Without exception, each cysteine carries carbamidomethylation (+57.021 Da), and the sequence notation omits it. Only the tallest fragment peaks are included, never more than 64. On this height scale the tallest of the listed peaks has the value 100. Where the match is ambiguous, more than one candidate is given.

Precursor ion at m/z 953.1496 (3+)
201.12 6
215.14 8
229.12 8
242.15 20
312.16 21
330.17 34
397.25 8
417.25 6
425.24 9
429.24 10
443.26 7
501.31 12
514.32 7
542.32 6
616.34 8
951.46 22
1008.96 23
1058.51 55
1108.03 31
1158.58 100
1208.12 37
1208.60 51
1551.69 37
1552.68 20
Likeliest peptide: LDTLVTVVDAFNFLRDYGSDDALAAR
Chance of being right: 90%
Competing matches: none close
Modifications: none
Theoretical neutral mass: 2856.4294 Da
Error: -0.8 ppm
Share of listed intensity explained: 73%
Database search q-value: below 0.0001
Observed mass: 2856.427 Da
Fragment matches: y5 501.31; y6 616.34; y17^2+ 951.46; y18^2+ 1008.96; y19^2+ 1058.51; y20^2+ 1108.03; y21^2+ 1158.58; y22^2+ 1208.12; b2 229.12; b3 330.17; b4 443.26; b5 542.32; b3-18 312.16; b4-18 425.24; a2 201.12; TL internal 215.14; DTLV internal 429.24

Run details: Organism of origin: Burkholderia sp. H5.7(2011). Recorded for this sample: strain: SRS-46; genome: SAMN08567954; material: cells; treatment: untreated (no uranium); dose: 0 µM uranium; time: 1 day; medium: 4 M medium with 0.04% yeast extract. Protease for the digest: trypsin. The experiment used Q Exactive as its mass spectrometer.